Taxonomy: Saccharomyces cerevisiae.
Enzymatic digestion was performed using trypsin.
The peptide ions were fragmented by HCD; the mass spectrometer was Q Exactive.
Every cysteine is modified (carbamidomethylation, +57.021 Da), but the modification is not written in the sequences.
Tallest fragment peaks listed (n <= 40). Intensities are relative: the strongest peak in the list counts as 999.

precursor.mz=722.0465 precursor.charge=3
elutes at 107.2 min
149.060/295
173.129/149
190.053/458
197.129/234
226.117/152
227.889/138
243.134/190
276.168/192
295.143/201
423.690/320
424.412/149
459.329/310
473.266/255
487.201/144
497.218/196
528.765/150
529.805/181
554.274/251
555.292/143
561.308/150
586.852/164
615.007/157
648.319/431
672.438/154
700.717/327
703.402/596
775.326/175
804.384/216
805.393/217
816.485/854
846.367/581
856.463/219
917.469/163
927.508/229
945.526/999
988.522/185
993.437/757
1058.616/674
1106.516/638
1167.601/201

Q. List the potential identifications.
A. (ac)-M(ox)DQDKVAFLLELEDKLAK
P(correct): 99%

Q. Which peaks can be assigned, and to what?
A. b1 (190.053); int. LE (243.134); b7++ (423.690); y4 (459.329); y8++ (473.266); int. ELED (487.201); b8++ (497.218); y9++ (529.805); p-CH4SO+++ (700.717); y6 (703.402); b6 (775.326); y7 (816.485); b7 (846.367); y8-H2O (927.508); y8 (945.526); b8 (993.437); y9 (1058.616); b9 (1106.516)

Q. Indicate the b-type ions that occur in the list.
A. b1, b6, b7, b8 and b9.